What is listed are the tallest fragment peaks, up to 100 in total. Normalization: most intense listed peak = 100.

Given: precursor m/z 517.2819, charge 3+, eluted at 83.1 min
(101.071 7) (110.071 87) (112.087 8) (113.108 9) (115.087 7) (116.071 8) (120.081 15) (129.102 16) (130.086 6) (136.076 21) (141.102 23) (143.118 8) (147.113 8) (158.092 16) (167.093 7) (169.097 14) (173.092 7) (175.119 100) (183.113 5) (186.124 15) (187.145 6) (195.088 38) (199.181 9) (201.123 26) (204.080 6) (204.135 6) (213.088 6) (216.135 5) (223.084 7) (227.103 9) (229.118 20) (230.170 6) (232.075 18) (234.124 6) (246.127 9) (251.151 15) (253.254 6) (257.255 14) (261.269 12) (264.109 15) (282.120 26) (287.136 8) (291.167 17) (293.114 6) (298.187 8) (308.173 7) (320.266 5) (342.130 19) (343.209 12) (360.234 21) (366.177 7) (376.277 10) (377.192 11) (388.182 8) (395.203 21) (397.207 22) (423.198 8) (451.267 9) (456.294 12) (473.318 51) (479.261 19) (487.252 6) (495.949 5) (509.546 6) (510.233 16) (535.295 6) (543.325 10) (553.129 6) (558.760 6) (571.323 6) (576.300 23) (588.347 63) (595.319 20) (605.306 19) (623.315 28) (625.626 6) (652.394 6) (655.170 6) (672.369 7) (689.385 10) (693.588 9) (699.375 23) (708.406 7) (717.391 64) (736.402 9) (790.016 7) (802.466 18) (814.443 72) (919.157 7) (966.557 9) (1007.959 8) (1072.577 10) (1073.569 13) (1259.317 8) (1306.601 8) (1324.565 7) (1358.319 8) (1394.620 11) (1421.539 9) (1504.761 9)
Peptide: LDIHGSLPEDLK[+57.0215]R (highly likely)
PTMs: carbamidomethylation on K12; Chemical formula: C67H112N20O22; Theoretical neutral mass: 1548.8260 Da; Mass error: -1.4 ppm; Intensity explained: 58%; Bond coverage: 9 of 12; Taxon: Mytilus galloprovincialis; Residues the ladder does not order: L1-D2, I3-H4, G5-S6
Fragment ions:
immonium H: 110.071
immonium R-NH3: 112.087
y1-NH3: 158.092
int HG-CO: 167.093
y1: 175.119
int HG: 195.088
a2: 201.123
int PE: 227.103
b2: 229.118
int IH: 251.151
int HGS-H2O: 264.109
int HGS: 282.120
int IHG: 308.173
int PED: 342.130
y2-NH3: 343.209
y2: 360.234
int DIH: 366.177
int IHGS: 395.203
int DIHG: 423.198
a4: 451.267
y3-NH3: 456.294
y3: 473.318
b4: 479.261
y4-NH3: 571.323
y4: 588.347
a6: 595.319
b6-H2O: 605.306
b6: 623.315
y5-H2O: 699.375
a7: 708.406
y5: 717.391
b7: 736.402
y6: 814.443

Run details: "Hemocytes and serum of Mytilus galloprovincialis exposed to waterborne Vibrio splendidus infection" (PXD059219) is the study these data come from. Source organism: Mytilus galloprovincialis. Sample details: run type: fraction series; material: hemocytes; tmt mix: 5 control and 5 Vibrio splendidus infected pools; fraction: high pH fraction 1. The sample was digested using trypsin. The data come from LTQ Orbitrap Elite.